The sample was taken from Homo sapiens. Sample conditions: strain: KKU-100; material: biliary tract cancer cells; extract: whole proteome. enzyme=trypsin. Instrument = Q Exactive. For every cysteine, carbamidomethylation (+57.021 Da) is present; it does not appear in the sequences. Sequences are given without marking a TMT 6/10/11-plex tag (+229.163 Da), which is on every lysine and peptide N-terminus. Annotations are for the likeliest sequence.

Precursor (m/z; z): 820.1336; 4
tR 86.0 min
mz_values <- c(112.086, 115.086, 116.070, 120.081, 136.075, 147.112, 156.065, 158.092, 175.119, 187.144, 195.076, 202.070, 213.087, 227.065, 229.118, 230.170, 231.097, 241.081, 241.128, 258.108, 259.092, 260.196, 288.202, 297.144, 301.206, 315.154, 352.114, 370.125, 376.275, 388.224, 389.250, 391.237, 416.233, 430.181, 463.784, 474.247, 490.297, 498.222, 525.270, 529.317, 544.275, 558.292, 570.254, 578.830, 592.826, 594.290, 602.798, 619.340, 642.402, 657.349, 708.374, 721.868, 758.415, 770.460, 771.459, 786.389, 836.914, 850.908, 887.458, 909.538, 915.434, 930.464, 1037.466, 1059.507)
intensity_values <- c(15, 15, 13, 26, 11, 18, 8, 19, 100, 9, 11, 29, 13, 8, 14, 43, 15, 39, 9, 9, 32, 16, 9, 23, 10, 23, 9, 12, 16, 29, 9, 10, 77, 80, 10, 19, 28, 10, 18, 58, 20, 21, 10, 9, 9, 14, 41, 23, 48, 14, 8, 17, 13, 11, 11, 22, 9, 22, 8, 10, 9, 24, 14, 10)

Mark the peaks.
{"175.119": "y1", "416.233": "b2", "529.317": "b3", "642.402": "b4", "230.170": "tag ion", "602.798": "y10++", "241.081": "EE-H2O internal", "259.092": "EE internal", "388.224": "y6++", "490.297": "y4", "930.464": "y8-NH3", "619.340": "y5", "850.908": "b12++", "786.389": "b11++", "158.092": "y1-NH3", "474.247": "y8++", "721.868": "b10++", "231.097": "ET internal", "112.086": "imm R-NH3", "1037.466": "b15++", "594.290": "y10-NH3++", "657.349": "b9++", "229.118": "DL internal", "213.087": "ET-H2O internal", "758.415": "y6-NH3", "770.460": "b5", "909.538": "b6-NH3", "463.784": "b6++", "301.206": "b1", "1059.507": "y9-NH3", "592.826": "b8++", "915.434": "b13++", "288.202": "y2", "389.250": "y3", "258.108": "QE internal"}

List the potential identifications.
ADLLQREEEEEEEEDQEGDRETTIR
Match probability: 0.99

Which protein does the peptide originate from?
Periodic tryptophan protein 2 homolog (PWP2, Q15269), residues 234 to 258.

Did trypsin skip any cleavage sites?
The number of missed sites is 2: after R6 and R20.

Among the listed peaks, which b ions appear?
b1, b2, b3, b4, b5, b6, b8, b9, b10, b11, b12, b13 and b15.

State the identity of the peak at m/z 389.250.
m/z 389.250, ion y3, the last 3 residues (TIR), charge 1+.